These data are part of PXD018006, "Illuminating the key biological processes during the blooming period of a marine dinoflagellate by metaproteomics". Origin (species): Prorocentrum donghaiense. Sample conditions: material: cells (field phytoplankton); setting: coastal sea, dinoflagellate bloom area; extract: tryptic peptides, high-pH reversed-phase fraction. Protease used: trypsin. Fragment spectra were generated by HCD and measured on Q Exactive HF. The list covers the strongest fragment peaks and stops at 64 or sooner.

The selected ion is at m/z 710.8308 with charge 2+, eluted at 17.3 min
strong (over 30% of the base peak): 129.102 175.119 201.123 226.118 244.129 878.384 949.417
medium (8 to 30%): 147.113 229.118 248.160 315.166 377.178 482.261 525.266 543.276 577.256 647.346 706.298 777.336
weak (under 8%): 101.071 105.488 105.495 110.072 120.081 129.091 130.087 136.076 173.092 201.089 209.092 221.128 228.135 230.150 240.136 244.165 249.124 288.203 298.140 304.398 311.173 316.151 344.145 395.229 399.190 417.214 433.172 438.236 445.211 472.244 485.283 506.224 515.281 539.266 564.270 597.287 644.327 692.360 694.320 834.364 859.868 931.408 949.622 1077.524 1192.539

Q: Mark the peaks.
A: 173.092 int(AT); 175.119 y1+; 201.089 int(AE); 201.123 a2+; 229.118 b2+; 244.129 int(DK); 315.166 int(DKA); 316.151 a3+; 344.145 b3+; 377.178 y3+; 472.244 b4+; 506.224 y4+; 515.281 a5+; 525.266 b5-H2O+; 539.266 y10++; 543.276 b5+; 577.256 y5+; 644.327 b6+; 706.298 y6+; 777.336 y7+; 878.384 y8+; 931.408 y9-H2O+; 949.417 y9+; 1077.524 y10+; 1192.539 y11+

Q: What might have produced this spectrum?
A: DLDKATAEAESDR
Chance of being right: 99%